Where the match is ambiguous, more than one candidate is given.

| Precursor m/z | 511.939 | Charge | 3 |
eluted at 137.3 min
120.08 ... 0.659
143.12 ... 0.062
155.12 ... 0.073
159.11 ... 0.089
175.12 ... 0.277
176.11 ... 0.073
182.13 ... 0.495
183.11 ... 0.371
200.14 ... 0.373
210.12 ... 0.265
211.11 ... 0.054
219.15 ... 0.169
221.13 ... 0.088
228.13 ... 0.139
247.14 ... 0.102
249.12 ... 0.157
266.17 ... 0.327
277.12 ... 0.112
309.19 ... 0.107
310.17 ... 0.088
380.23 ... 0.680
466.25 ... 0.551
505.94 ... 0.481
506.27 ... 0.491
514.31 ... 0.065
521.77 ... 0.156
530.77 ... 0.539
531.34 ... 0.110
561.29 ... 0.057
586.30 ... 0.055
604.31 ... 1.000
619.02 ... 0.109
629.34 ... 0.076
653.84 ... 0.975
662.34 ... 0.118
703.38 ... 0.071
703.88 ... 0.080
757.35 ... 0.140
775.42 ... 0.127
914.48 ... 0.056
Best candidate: QVVFEGDLDSLRR, high, 99%
Calculated monoisotopic mass: 1532.7947 Da | Backbone bonds with an ion: 8 of 12 | Residues whose order the peaks leave open: G6-D7, L8-D9, S10-R12
Marked peaks: 120.08 is imm. F | 175.12 is y1 | 200.14 is a2 | 210.12 is b2-18 | 211.11 is b2-17 | 219.15 is internal VF-28 | 228.13 is b2 | 247.14 is internal VF | 249.12 is internal FE-28 | 266.17 is y4^2+ | 277.12 is internal FE | 309.19 is b3-18 | 310.17 is b3-17 | 380.23 is y6^2+ | 466.25 is y8^2+ | 505.94 is p-18^3+ | 506.27 is p-18^3+ isotope | 514.31 is y4-17 | 521.77 is y9-18^2+ | 530.77 is y9^2+ | 531.34 is y4 | 604.31 is y10^2+ | 629.34 is y5-17 | 653.84 is y11^2+ | 703.38 is y12^2+ | 703.88 is y12^2+ isotope | 757.35 is b7-18 | 914.48 is y8-17

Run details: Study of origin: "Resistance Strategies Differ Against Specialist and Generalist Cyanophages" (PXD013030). Protease for the digest: trypsin. Spectra were recorded on Q Exactive using HCD fragmentation.